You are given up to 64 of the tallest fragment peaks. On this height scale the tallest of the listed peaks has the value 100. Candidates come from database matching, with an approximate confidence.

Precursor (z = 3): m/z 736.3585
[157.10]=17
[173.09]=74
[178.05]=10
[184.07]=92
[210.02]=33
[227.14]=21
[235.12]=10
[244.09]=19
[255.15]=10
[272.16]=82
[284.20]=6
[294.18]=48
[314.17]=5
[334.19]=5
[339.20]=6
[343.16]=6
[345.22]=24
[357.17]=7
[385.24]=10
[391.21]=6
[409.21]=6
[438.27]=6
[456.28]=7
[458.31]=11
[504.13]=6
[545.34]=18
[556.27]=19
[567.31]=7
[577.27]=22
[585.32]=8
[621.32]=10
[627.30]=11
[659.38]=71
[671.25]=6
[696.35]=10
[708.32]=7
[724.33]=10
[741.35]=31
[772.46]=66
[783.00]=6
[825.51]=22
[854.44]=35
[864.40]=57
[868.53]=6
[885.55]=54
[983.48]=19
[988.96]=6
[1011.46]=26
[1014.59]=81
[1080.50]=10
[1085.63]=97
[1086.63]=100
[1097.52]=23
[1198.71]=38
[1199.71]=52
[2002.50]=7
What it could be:
#1 (carb)-IMPHVNEFVNELNAFDFK: 80%
#2 something else: 20%
Peak assignments: 864.40 [b7], 294.18 [y2], 854.44 [y7], 741.35 [y6], 1011.46 [b8], 1097.52 [y9], 577.27 [PHVNE internal], 983.48 [y8], 556.27 [y4], 157.10 [b1], 627.30 [y5], 724.33 [y6-NH3], 1080.50 [y9-NH3], 621.32 [b5], 357.17 [NEL internal], 409.21 [y3], 343.16 [VNE internal], 334.19 [PHV internal]

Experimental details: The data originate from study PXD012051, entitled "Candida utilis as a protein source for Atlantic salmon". The sample was taken from Salmo salar. The sample: material: blood plasma. Proteins were subjected to digestion with trypsin. Data were collected on Q Exactive.